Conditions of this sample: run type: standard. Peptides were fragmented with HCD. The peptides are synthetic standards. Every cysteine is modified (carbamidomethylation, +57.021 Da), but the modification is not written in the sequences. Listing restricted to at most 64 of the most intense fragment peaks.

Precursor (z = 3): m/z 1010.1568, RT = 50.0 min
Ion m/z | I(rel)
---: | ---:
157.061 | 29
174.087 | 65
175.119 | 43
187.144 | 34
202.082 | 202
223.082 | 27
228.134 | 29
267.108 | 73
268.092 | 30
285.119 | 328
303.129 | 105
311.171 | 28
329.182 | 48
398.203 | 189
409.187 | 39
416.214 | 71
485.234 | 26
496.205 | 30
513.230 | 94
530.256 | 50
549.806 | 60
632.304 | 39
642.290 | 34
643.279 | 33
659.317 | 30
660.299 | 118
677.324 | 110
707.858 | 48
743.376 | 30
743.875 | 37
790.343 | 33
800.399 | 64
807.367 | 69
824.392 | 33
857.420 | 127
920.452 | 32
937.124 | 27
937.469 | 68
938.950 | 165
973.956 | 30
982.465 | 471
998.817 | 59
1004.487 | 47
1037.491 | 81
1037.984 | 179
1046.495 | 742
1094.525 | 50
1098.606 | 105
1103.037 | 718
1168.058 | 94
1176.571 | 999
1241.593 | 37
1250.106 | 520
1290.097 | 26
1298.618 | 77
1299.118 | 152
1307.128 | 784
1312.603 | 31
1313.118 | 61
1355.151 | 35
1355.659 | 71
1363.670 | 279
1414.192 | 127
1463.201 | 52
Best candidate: NSTLNFFIQSYNNASNDTYLYRVQR
Probability: 0.99
Mods: none; Calculated mass: 3027.4475 Da; Bonds covered: 15 of 24; Stretches of unproven order: N1-S2, S15-D17, T18-Q24
Peak annotations:
174.087: a2
175.119: y1
202.082: b2
228.134: int LN
285.119: b3-18
303.129: b3
311.171: int TLN-18
329.182: int TLN
398.203: b4-18
409.187: int NFF
416.214: b4
513.230: b5-17
530.256: b5
549.806: y8(2+)
659.317: b6-18
660.299: b6-17
677.324: b6
707.858: y11(2+)
743.376: y12(2+)
743.875: y12(2+) iso1
800.399: y13(2+)
807.367: b7-17
824.392: b7
857.420: y14(2+)
920.452: b8-17
937.469: b8
938.950: y15(2+)
973.956: y16-17(2+)
982.465: y16(2+)
1004.487: parent-17(3+)
1037.491: y17-18(2+)
1037.984: y17-17(2+)
1046.495: y17(2+)
1094.525: y18-17(2+)
1098.606: y8
1103.037: y18(2+)
1168.058: y19-17(2+)
1176.571: y19(2+)
1241.593: y20-17(2+)
1250.106: y20(2+)
1307.128: y21(2+)
1414.192: y23(2+)